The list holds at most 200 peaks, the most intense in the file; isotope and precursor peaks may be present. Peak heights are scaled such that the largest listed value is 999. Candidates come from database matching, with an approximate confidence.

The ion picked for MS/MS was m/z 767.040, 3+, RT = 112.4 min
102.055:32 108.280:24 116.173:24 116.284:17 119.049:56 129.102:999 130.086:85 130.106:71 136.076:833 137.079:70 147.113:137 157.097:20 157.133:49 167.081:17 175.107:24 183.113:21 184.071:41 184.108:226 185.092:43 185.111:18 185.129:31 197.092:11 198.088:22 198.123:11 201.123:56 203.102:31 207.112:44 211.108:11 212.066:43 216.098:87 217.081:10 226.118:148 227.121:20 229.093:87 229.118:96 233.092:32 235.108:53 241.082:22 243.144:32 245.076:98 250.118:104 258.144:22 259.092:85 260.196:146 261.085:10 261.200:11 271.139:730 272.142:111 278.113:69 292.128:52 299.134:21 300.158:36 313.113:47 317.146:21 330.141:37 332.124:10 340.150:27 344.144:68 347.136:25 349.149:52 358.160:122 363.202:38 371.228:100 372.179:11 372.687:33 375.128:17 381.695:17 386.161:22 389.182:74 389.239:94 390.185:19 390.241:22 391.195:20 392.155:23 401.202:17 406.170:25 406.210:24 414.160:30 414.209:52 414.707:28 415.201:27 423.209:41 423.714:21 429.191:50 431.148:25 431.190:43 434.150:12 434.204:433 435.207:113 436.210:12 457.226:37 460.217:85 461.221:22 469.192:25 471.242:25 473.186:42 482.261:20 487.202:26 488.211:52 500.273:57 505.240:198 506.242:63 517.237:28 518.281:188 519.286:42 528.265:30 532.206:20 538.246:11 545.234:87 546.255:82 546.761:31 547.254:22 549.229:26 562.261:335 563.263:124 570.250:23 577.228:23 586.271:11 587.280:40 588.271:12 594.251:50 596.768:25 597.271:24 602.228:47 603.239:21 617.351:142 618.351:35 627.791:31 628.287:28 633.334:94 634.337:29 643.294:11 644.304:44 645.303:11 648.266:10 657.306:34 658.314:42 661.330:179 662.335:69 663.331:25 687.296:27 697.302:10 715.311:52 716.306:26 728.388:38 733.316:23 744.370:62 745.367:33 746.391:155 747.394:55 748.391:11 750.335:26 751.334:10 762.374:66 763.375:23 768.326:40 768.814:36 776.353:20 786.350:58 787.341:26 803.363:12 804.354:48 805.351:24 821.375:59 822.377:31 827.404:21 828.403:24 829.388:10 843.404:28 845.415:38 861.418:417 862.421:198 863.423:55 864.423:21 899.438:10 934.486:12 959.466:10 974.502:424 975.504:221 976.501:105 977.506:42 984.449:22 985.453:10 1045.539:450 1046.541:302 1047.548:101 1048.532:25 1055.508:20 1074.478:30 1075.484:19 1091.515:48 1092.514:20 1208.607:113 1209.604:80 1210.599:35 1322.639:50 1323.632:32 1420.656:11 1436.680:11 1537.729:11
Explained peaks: y1 147.113 | y2 260.196 | y3 389.239 | y4 518.281 | y5 617.351 | y6 746.391 | y7 861.418 | y8 974.502 | y9 1045.539 | y10 1208.607 | y11 1322.639 | y12 1436.680 | y13 1537.729 | b1 157.097 | b2 271.139 | b3 434.204 | b4 505.240 | b5 562.261 | b6 661.330 | b7 762.374 | b10 1091.515 | y1-NH3 130.086 | y3-H2O 371.228 | y4-H2O 500.273 | y6-H2O 728.388 | y7-H2O 843.404 | b4-NH3 488.211 | b5-NH3 545.234 | b6-NH3 644.304 | b7-H2O 744.370 | b8-H2O 845.415 | b10-NH3 1074.478 | a1 129.102 | a2 243.144 | a3 406.210 | a6 633.334 | internal AL-CO 157.133 | internal TT-CO 175.107 | internal VT-H2O 183.113 | internal TT-H2O 185.092 | internal AL 185.129 | internal TN-H2O 198.088 | internal VT 201.123 | internal TT 203.102 | internal YA-CO 207.112 | internal TN 216.098 | internal DE-CO 217.081 | internal NN 229.093 | internal LD 229.118 | internal YA 235.108 | internal EE-H2O 241.082 | internal DE 245.076 | internal NY-CO 250.118 | internal GVT 258.144 | internal EE 259.092 | internal NY 278.113 | internal YAG 292.128 | internal TTN-H2O 299.134 | internal TTN 317.146 | internal TNN 330.141 | internal LDE-H2O 340.150 | internal DEV 344.144 | internal NYA 349.149 | internal LDE 358.160 | internal EEL 372.179 | internal YAGV 391.195 | internal NNY 392.155 | internal NYAG 406.170 | internal TTNN 431.190 | internal LDEV 457.226 | internal VEEL 471.242 | internal DEVE 473.186 | internal EVEE 487.202 | imm(E) 102.055 | imm(Y) 136.076 | a1 13C 130.106 | imm(Y) 13C 137.079 | y2 13C 261.200 | b2 13C 272.142 | y3 13C 390.241 | b3 13C 435.207 | b3 13C2 436.210 | b4 13C 506.242 | y4 13C 519.286 | b5 13C 563.263 | y5 13C 618.351 | a6 13C 634.337 | b6-NH3 13C 645.303 | b6 13C 662.335 | b7-H2O 13C 745.367 | y6 13C 747.394 | y6 13C2 748.391 | b7 13C 763.375 | y7 13C 862.421 | y7 13C2 863.423 | y7 13C3 864.423 | y8 13C 975.504 | y8 13C2 976.501 | y8 13C3 977.506 | y9 13C 1046.541 | y9 13C2 1047.548 | b10-NH3 13C 1075.484 | b10 13C 1092.514 | y10 13C 1209.604 | y10 13C2 1210.599 | y11 13C 1323.632
Suggested sequence: [Carbamidomethyl]-VNYAGVTTNNYALDEVEELK, 65%

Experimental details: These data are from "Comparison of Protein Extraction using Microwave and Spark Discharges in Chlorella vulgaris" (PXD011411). Biological source: Chlorella vulgaris. Conditions of this sample: material: whole cells; treatment: spark discharge; extract: pellet; time: directly processed. Peptides were generated by digestion with trypsin. The peptide ions were fragmented by HCD; the mass spectrometer was Q Exactive.